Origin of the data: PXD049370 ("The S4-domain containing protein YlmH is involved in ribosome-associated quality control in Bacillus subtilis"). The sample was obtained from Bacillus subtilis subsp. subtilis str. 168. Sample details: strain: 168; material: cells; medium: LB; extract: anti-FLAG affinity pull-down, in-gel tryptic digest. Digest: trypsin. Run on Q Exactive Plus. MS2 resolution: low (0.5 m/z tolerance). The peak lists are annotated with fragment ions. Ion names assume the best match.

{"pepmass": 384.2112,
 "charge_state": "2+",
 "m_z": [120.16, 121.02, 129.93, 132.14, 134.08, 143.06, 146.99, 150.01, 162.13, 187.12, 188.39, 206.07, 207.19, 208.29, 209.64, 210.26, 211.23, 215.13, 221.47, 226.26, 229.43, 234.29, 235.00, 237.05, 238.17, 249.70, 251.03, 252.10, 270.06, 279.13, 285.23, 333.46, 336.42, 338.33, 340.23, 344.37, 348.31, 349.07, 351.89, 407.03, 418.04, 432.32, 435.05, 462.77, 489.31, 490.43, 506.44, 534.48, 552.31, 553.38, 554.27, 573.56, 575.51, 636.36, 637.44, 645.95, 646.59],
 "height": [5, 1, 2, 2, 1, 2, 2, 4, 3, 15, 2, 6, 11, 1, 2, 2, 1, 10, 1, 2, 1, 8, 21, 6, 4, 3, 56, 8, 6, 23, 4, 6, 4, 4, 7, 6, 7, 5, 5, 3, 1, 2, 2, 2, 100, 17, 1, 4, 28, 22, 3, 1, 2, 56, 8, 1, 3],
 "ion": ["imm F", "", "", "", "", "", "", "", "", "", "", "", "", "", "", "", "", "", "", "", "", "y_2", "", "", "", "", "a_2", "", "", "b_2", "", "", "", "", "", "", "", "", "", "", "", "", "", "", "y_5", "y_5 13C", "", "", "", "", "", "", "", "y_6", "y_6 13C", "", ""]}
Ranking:
#1 MFGVVSK: confident
PTMs: none; Calculated monoisotopic mass: 766.4047 Da; Precursor error: +4.0 ppm; Precursor neutral mass: 766.408 Da